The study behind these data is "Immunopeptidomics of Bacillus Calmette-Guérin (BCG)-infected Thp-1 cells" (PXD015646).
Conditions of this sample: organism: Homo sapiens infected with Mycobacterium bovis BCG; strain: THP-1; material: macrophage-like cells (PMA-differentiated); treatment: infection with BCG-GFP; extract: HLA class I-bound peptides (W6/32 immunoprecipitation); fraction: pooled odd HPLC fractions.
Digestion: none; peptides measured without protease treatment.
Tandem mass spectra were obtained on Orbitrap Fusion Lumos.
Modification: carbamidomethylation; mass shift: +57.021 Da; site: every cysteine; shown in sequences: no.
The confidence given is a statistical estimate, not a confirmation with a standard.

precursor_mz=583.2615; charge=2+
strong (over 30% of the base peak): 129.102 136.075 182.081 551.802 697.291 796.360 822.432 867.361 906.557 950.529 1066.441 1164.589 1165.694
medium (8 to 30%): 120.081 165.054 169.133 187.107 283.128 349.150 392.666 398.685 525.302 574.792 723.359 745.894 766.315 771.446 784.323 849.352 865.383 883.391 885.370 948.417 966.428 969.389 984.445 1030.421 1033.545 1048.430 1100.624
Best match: VPFDHAESTY (confidence 99%)
Modified residues: none | Molecular formula: C53H72N12O18 | Error: -0.3 ppm | Intensity explained: 35% | Bonds covered: 5 of 9 | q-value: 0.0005 | Observed mass: 1164.508 Da | Order not fixed by the main ion series: F3-E7
Fragment ions: y9 = 1066.441, y1 = 182.081, Imm-Y = 136.075, b7 = 796.360, internal-PFDHAE = 697.291, y8 = 969.389, y2 = 283.128, b9-H2O = 966.428, y9-H2O = 1048.430, b8 = 883.391, b8-H2O = 865.383, b7(2+) = 398.685, a2 = 169.133, b9 = 984.445, Imm-F = 120.081